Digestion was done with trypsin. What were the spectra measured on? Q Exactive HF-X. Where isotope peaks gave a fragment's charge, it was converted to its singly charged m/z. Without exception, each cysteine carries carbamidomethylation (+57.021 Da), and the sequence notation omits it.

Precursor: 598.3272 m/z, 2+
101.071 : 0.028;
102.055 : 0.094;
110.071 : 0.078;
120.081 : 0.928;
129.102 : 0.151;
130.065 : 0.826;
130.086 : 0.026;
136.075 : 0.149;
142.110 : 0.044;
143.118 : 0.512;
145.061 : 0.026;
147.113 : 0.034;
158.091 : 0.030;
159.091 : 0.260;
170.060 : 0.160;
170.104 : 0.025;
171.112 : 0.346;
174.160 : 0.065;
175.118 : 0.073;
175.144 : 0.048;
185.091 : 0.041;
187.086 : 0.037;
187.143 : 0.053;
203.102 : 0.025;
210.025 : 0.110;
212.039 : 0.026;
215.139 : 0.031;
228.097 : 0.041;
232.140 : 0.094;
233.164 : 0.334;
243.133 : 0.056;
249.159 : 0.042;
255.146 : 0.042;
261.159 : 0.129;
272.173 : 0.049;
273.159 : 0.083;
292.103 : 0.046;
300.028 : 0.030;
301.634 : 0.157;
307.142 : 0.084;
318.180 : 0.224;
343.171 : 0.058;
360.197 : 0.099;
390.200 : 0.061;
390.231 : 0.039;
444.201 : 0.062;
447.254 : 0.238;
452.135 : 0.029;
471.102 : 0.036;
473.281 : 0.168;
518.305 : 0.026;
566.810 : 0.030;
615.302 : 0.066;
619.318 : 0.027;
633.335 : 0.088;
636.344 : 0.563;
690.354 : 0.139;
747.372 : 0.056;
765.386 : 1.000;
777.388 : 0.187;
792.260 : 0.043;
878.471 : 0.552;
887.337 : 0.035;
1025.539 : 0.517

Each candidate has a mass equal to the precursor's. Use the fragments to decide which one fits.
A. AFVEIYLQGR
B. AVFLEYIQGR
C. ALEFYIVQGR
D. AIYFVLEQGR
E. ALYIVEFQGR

B, namely AVFLEYIQGR. Matched b and y fragment ions: 7 for A, 10 for B, 3 for C, 3 for D and 3 for E.

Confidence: very high, 99%
Ion assignments: y1 (175.118); y2 (232.140); y3 (360.197); y4 (473.281); y5 (636.344); y6 (765.386); y7 (878.471); y8 (1025.539); b2 (171.112); b3 (318.180); y1-NH3 (158.091); y3-NH3 (343.171); y5-NH3 (619.318); y6-H2O (747.372); a2 (143.118); internal LE-CO (215.139); internal FL-CO (233.164); internal LE (243.133); internal FL (261.159); internal FLE (390.200); Imm-Q (101.071); Imm-E (102.055); Imm-F (120.081); Imm-Y (136.075)